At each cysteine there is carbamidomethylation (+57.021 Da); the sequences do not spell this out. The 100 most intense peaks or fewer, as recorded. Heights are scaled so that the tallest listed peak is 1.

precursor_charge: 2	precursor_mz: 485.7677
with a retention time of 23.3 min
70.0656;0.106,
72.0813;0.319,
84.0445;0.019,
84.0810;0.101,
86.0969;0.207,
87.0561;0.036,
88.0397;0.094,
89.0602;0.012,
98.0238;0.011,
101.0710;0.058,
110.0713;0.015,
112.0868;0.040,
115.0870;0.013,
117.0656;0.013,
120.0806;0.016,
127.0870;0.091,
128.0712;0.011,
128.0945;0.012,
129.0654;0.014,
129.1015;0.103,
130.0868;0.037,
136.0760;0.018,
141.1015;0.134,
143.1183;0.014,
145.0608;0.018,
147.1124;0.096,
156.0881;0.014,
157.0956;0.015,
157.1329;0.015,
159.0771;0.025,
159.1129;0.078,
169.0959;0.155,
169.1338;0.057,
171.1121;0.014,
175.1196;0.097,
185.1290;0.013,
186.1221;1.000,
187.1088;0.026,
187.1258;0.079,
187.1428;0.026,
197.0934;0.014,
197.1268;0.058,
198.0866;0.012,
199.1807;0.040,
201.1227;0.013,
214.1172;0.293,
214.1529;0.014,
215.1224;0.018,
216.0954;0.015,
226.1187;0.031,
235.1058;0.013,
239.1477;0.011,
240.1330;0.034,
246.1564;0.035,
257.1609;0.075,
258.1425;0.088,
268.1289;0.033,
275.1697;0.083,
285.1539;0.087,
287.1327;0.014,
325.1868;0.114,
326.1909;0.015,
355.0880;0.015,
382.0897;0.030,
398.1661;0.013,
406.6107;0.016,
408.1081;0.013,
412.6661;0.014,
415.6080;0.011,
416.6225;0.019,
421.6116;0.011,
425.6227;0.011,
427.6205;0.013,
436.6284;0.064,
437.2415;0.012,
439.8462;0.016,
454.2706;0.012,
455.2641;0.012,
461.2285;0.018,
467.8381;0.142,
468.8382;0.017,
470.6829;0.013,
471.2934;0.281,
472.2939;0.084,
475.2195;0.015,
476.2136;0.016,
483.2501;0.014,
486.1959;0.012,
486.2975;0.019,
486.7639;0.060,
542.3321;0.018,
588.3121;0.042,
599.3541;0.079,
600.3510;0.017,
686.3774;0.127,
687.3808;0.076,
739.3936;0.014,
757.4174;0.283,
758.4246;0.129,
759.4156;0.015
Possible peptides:
- NVASGAPVQK	99%
PTMs: none
Formula: C41H71N13O14
Calculated mass: 969.5243 Da
Bonds covered: 7 of 9
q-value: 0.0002
Source protein: Actin-binding protein (ABP1, P15891)
Residues: 455-464
Residues whose order the peaks leave open: N1-V2, P7-V8
Assigned peaks:
- 186.1221: a2
- 72.0813: immonium V
- 214.1172: b2
- 757.4174: y8
- 471.2934: y4
- 169.0959: int. AP
- 141.1015: int. AP-CO
- 758.4246: y8 isotope
- 686.3774: y7
- 325.1868: int. PVQ
- 70.0656: immonium P
- 129.1015: y1-H2O
- 84.0810: immonium K-NH3
- 147.1124: y1
- 258.1425: y2-NH3
- 285.1539: b3
- 472.2939: y4 isotope
- 275.1697: y2
- 599.3541: y6
- 187.1258: a2 isotope
- 687.3808: y7 isotope
- 257.1609: a3
- 101.0710: immonium Q
- 197.1268: int. PV
- 169.1338: int. PV-CO
- 130.0868: y1-NH3
- 87.0561: a1
- 268.1289: b3-NH3
- 226.1187: int. GAP
- 159.0771: int. AS
- 84.0445: immonium Q-NH3
- 542.3321: y5
- 145.0608: int. SG
- 215.1224: b2 isotope
- 326.1909: int. PVQ isotope
- 216.0954: int. ASG
- 739.3936: y8-H2O
- 143.1183: int. VA-CO
- 197.0934: b2-NH3
- 171.1121: int. VA
- 287.1327: int. ASGA
- 129.0654: int. GA
- 117.0656: int. SG-CO
- 454.2706: y4-NH3
- 198.0866: int. ASG-H2O

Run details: The sample is from Saccharomyces cerevisiae. Conditions of this sample: strain: S288c (ATCC 204508); material: tryptic digest of whole cells with spiked-in protein digests; spike-in mixture: sample 1. Digestion protease: trypsin. The peptide ions were fragmented by HCD; the mass spectrometer was Q Exactive.